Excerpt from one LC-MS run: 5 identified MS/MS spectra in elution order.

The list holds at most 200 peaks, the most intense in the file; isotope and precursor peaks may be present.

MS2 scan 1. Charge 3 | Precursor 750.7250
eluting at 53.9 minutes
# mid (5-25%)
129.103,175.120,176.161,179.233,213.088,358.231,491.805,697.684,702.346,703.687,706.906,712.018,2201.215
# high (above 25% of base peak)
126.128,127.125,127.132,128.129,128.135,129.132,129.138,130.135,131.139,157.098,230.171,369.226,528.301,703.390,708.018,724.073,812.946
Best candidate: [TMT6plex]-QTS[Phospho]PDISTEGAQK[TMT6plex]PPR (good)
Identified fragments: reporter (126.13), reporter (127.13), reporter (127.13), reporter (128.13), reporter (128.14), reporter (129.13), reporter (129.14), reporter (130.14), reporter (131.14), y1 (175.12), cleaved tag (230.17), b1 (358.23), y3 (369.23), y7^2 (491.81), b3-98 (528.30), y11^2 (706.91), y13^2 (812.95)

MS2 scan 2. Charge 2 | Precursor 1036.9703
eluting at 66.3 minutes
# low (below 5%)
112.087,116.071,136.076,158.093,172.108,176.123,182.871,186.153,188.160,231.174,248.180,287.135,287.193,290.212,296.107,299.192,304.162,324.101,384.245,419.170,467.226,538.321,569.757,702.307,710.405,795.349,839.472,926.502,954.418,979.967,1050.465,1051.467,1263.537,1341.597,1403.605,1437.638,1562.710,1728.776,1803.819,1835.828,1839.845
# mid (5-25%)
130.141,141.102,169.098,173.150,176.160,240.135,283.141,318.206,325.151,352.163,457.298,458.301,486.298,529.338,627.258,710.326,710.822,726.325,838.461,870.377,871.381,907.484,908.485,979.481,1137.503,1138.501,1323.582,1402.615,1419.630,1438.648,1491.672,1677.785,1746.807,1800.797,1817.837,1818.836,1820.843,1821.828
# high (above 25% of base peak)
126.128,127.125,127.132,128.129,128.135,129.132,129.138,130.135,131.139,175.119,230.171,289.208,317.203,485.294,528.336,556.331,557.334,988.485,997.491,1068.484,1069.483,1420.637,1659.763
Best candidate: [TMT6plex]-SPAAPGQS[Phospho]PTGSVC[Carbamidomethyl]YER (firm)
Identified fragments: immonium R-17 (112.09), reporter (126.13), reporter (127.13), reporter (127.13), reporter (128.13), reporter (128.14), reporter (129.13), reporter (129.14), reporter (130.14), reporter (130.14), reporter (131.14), immonium Y (136.08), int. PA-28 (141.10), y1-17 (158.09), int. PA (169.10), y1 (175.12), y1 iso1 (176.12), cleaved tag (230.17), cleaved tag iso1 (231.17), int. PAA (240.14), int. PGQ (283.14), y2-17 (287.14), a1 (289.21), a1 iso1 (290.21), int. C[Carbamidomethyl]Y-28 (296.11), y2 (304.16), b1 (317.20), b1 iso1 (318.21), int. C[Carbamidomethyl]Y (324.10), a3 (457.30), a3 iso1 (458.30), y3 (467.23), b3 (485.29), b3 iso1 (486.30), a4 (528.34), a4 iso1 (529.34), b4-18 (538.32), b4 (556.33), b4 iso1 (557.33), y4 (627.26), y13-98^2 (710.33), b6 (710.41), y5 (726.33), y6-18 (795.35), b7 (838.46), b7 iso1 (839.47), y7 (870.38), y7 iso1 (871.38), b8-98 (907.48), b8-98 iso1 (908.49), y9-18 (1050.47), y9-18 iso1 (1051.47), y9 (1068.48), y10-98 (1137.50), y10-98 iso1 (1138.50), y13-98 (1419.63)

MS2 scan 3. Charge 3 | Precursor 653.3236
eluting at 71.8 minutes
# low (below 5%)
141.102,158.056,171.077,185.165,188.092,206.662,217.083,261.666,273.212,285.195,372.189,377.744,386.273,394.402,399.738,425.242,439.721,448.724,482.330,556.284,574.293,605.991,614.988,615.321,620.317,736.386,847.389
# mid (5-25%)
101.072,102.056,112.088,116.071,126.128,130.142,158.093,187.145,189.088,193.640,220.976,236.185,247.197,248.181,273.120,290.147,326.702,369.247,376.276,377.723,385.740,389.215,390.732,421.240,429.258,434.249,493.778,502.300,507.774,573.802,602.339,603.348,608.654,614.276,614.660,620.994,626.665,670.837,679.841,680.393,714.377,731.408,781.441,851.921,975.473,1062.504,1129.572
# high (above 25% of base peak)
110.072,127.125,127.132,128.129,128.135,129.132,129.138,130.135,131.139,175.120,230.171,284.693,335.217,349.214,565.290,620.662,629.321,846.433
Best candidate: [TMT6plex]-RIS[Phospho]ETSEDQTLVDR (firm)
Identified fragments: immonium Q (101.07), immonium E (102.06), immonium R-17 (112.09), reporter (126.13), reporter (127.13), reporter (127.13), reporter (128.13), reporter (128.14), reporter (129.13), reporter (129.14), reporter (130.14), reporter (130.14), reporter (131.14), y1-17 (158.09), int. TS-18 (171.08), y1 (175.12), int. TS (189.09), b1^2 (193.64), int. SE (217.08), cleaved tag (230.17), y2-17 (273.12), b3-98^2 (284.69), b3-98^2 iso1 (285.20), y2 (290.15), b4-98^2 (349.21), y3-17 (372.19), b1 (386.27), y3 (389.22), b5-98^2 (399.74), b5-18^2 (439.72), b5^2 (448.72), b2-17 (482.33), y4 (502.30), b7-98^2 (507.77), b8-98^2 (565.29), y5 (603.35), b8^2 (614.28), p-98^3 (620.66), p-98^3 iso1 (620.99), b9-98^2 (629.32), b10-98^2 (679.84), y6-17 (714.38), y6 (731.41), b11-98^2 (736.39), y7 (846.43), y8 (975.47), y9 (1062.50), b8-98 (1129.57)

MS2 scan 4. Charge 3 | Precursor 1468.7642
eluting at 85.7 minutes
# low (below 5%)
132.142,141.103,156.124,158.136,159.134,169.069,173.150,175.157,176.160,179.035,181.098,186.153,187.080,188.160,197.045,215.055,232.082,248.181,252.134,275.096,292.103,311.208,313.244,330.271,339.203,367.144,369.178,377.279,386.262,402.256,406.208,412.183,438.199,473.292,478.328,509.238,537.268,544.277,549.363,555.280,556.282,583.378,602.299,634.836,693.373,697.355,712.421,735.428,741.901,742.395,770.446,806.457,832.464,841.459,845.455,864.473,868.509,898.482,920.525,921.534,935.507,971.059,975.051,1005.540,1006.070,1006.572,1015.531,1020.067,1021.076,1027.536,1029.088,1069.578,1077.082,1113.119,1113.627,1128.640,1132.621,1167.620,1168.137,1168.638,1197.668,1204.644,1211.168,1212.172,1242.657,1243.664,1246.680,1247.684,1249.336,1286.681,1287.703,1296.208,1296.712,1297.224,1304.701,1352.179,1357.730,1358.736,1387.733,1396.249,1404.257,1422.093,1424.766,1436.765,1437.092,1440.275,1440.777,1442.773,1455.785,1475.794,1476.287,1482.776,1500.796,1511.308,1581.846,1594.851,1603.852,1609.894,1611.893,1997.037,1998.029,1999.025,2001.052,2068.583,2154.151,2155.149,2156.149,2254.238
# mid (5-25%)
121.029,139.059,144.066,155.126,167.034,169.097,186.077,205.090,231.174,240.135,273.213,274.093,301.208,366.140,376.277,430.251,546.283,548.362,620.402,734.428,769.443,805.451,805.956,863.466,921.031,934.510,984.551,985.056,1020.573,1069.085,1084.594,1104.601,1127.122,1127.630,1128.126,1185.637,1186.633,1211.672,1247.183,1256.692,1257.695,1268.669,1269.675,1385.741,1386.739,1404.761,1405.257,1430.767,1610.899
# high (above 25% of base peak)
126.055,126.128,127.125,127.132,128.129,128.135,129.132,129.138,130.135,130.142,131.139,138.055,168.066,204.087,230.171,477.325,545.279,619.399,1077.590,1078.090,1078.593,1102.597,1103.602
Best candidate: [TMT6plex]-AEDGPAK[TMT6plex]EEPK[TMT6plex]QADVPAAVTDAAATT[Phospho]PAAEDAATK[TMT6plex] (good)
Identified fragments: reporter (126.13), reporter (127.13), reporter (127.13), reporter (128.13), reporter (128.14), reporter (129.13), reporter (129.14), reporter (130.14), reporter (130.14), reporter (131.14), reporter iso1 (132.14), int. PA-28 (141.10), int. PA (169.10), cleaved tag (230.17), cleaved tag iso1 (231.17), int. PAA (240.14), a1 (273.21), b1 (301.21), int. VPAA (339.20), int. PAAE (369.18), y1 (376.28), y1 iso1 (377.28), a2 (402.26), b2 (430.25), y2 (477.33), y2 iso1 (478.33), b3 (545.28), b3 iso1 (546.28), y3 (548.36), y3 iso1 (549.36), int. PAAVTD (555.28), int. PAAVTD iso1 (556.28), int. PK[TMT6plex]Q (583.38), b4 (602.30), y4 (619.40), y4 iso1 (620.40), b9^2 (693.37), int. EPK[TMT6plex]Q (712.42), y5 (734.43), y5 iso1 (735.43), b10^2 (741.90), int. PK[TMT6plex]QAD (769.44), int. PK[TMT6plex]QAD iso1 (770.45), y6-18 (845.46), y6 (863.47), y6 iso1 (864.47), int. PK[TMT6plex]QADV (868.51), b11^2 (920.53), b11^2 iso1 (921.03), b11^2 iso2 (921.53), y7 (934.51), y7 iso1 (935.51), b12^2 (984.55), b12^2 iso1 (985.06), y8 (1005.54), b13^2 (1020.07), b13^2 iso1 (1020.57), b13^2 iso2 (1021.08), y20-98^2 (1027.54), b14-17^2 (1069.09), b14-17^2 iso1 (1069.58), b14^2 (1077.59), b14^2 iso1 (1078.09), b14^2 iso2 (1078.59), y9-18 (1084.59), y9 (1102.60), y9 iso1 (1103.60), y9 iso2 (1104.60), b15^2 (1127.12), b15^2 iso1 (1127.63), b15^2 iso2 (1128.13), y10-98 (1185.64), y10-98 iso1 (1186.63), b17^2 (1211.17), b18^2 (1246.68), b18^2 iso1 (1247.18), b18^2 iso2 (1247.68), b8 (1256.69), b8 iso1 (1257.70), y11-98 (1286.68), b19-17^2 (1287.70), y12-98 (1357.73), y12-98 iso1 (1358.74), b9 (1385.74), b9 iso1 (1386.74), b9 iso2 (1387.73), b21^2 (1404.26), b22-18^2 (1430.77), b10 (1482.78), b14 (2154.15), b14 iso1 (2155.15), b14 iso2 (2156.15)

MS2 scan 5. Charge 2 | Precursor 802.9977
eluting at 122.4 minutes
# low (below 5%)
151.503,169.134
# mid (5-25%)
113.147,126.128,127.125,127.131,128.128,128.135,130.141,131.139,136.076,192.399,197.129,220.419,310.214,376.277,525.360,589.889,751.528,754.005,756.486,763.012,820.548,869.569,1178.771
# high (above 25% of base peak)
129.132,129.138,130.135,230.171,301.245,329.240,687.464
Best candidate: [TMT6plex]-VPVLIS[Phospho]PTLK[TMT6plex] (firm)
Identified fragments: reporter (126.13), reporter (127.13), reporter (127.13), reporter (128.13), reporter (128.14), reporter (129.13), reporter (129.14), reporter (130.14), reporter (130.14), reporter (131.14), int. PV-28 (169.13), int. PV (197.13), cleaved tag (230.17), a1 (301.25), int. PVL (310.21), b1 (329.24), y1 (376.28), b3 (525.36), y9-98^2 (589.89), y4 (687.46), b5 (751.53), p-98^2 (754.01), y5-98 (756.49), b6-98 (820.55), y6-98 (869.57), y9-98 (1178.77)

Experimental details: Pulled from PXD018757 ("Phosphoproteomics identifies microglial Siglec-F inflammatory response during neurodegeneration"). Derived from Mus musculus. Phosphoproteomics of mouse models of neurodegeneration (CK-p25, 5XFAD, Tau P301S) in hippocampus and cortex, compared with wild-type or control mice. TMT-multiplexed peptides were enriched for phosphotyrosine, MAPK/CDK substrate motifs or global phosphopeptides. Urea lysis, trypsin digestion, TMT 6/10-plex labelling, pTyr IP plus IMAC, pSer/pThr motif IP, high-pH fractionation, Fe-NTA; nanoLC-MS/MS on Q Exactive Plus/HF-X Orbitrap, HCD. The sample: method: TMT labelled, phosphopeptide enrichment, LC-MS/MS. Digestion protease: trypsin. Fragmentation = HCD.